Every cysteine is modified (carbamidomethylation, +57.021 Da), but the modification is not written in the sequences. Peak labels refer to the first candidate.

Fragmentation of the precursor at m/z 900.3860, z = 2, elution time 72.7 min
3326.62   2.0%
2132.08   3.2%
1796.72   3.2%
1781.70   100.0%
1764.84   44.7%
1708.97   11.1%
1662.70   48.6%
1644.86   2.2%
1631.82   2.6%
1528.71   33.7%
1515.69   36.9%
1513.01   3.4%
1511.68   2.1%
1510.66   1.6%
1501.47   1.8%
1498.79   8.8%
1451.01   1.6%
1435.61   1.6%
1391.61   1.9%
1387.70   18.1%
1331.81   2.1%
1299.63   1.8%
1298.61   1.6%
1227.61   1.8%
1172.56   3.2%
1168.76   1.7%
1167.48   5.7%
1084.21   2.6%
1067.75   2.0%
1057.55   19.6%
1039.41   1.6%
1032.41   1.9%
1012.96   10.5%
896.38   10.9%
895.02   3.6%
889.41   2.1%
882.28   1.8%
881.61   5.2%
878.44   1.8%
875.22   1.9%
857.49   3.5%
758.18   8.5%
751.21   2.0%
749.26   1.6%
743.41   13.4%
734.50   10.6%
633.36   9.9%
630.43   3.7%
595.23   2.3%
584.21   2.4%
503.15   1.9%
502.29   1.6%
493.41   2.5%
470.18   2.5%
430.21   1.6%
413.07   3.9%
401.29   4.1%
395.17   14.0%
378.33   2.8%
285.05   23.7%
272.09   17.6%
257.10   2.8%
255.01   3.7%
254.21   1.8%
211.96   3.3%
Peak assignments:
272.09: y2+ +PR
401.29: y3+ +E
502.29: y4+ +T
633.36: y5+ +M
734.50: y6+ +T
1057.55: y8+ +CY
1387.70: y11+ +GCI
1515.69: y12+ +Q
758.18: y12++
1662.70: y13+ +F
285.05: b2+ +HF
413.07: b3+ +Q
470.18: b4+ +G
630.43: b5+ +C
743.41: b6+ +I
1167.48: b9+ +CYT
584.21: b9++
1298.61: b10+ +M
1528.71: b12+ +TE
254.21: y2-H2O+
255.01: y2-NH3+
1039.41: y8-H2O+
1498.79: y12-NH3+
1644.86: y13-H2O+
395.17: b3-H2O+
1510.66: b12-H2O+
1511.68: b12-NH3+
257.10: a2+
Peptide call: HFQGCICYTMTEPR, probability 99%
Elemental formula: C76H114N22O23S3; Explained intensity: 55%; Bond coverage: 11 of 13; Protein match: Pyruvate carboxylase subunit B, PycB-like (dnm_059070, A0A975GQF6); Taxon: Desulfonema magnum; Neutral mass: 1798.757 Da

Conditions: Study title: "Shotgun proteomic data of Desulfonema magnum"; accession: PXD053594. This one is from Desulfonema magnum str. Montpellier. Experimental condition: material: cells; medium: propionate; extract: whole-cell lysate, in-solution tryptic digest (shotgun). The proteins underwent trypsin digestion. Acquisition was done on Bruker Daltonics amaZon series. Fragments were measured at unit resolution, so match them within 0.5 m/z.